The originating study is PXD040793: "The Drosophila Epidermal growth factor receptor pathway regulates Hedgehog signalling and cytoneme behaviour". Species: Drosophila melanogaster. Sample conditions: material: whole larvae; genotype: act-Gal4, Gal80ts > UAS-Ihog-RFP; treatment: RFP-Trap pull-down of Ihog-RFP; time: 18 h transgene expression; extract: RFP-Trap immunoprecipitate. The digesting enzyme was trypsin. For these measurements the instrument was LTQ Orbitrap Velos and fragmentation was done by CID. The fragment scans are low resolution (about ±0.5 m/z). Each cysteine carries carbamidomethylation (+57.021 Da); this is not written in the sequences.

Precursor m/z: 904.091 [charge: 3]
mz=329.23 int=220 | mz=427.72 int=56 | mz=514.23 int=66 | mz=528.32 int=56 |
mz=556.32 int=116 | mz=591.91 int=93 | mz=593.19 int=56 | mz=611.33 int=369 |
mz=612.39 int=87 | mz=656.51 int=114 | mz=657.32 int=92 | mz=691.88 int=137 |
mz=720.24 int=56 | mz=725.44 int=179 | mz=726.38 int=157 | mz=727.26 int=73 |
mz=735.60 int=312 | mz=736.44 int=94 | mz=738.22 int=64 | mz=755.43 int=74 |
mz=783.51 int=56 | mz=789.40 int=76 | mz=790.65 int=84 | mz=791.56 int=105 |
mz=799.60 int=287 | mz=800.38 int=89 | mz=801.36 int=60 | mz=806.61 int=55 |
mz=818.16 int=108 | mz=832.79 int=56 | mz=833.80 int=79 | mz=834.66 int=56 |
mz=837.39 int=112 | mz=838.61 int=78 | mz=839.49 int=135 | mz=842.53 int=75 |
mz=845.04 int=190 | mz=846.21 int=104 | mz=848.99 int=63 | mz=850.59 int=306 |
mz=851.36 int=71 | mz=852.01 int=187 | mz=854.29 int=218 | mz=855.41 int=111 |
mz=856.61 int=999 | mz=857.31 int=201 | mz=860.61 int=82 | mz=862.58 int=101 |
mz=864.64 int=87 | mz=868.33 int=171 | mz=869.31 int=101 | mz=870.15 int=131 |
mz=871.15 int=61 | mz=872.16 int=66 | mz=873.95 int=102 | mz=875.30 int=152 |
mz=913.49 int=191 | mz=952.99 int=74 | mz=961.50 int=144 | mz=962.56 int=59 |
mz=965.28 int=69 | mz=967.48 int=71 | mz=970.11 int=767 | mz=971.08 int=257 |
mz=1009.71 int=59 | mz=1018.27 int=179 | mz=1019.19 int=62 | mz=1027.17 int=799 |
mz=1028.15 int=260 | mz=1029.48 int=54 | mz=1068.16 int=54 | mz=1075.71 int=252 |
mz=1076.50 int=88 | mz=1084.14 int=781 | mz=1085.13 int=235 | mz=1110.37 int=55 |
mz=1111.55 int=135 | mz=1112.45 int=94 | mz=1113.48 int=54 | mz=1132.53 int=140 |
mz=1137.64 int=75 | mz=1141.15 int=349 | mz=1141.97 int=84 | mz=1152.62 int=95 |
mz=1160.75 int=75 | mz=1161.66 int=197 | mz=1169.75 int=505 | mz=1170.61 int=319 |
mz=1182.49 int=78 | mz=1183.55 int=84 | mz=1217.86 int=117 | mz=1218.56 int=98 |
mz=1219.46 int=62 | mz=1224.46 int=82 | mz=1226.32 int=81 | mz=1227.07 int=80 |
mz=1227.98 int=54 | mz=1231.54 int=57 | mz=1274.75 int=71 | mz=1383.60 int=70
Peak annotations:
* 329.23 = y3 +PGR
* 514.23 = y5 +GK
* 611.33 = y6 +P
* 725.44 = y7 +N
* 854.29 = y8 +E
* 427.72 = y8++
* 967.48 = y9 +I
* 1111.55 = y11 +GS
* 556.32 = y11++
* 591.91 = y12++ +A
* 656.51 = y13++ +E
* 691.88 = y14++ +A
* 735.60 = y15++ +S
* 799.60 = y16++ +Q
* 856.61 = y17++ +N
* 970.11 = y19++ +NL
* 1027.17 = y20++ +N
* 1084.14 = y21++ +N
* 1141.15 = y22++ +N
* 1169.75 = y23++ +G
* 1227.07 = y24++ +N
* 818.16 = y24+++
* 837.39 = y8-NH3
* 868.33 = b9-H2O
* 1224.46 = b12-NH3
* 612.39 = y6 M+1
* 855.41 = y8 M+1
* 869.31 = b9-H2O M+1
* 1112.45 = y11 M+1
Top candidate: GSNNGNNNNLNQSAEAGSIENPGKPGR
Probability: 99%
Formula: C106H172N40O44
Theoretical neutral mass: 2709.2451 Da
Matched intensity: 50%
Cleavages seen: 19 of 26
Protein: Interference hedgehog (ihog, Q9VM64)
Species: Drosophila melanogaster
Observed mass: 2709.251 Da
Cleavage: one end was not made by the enzyme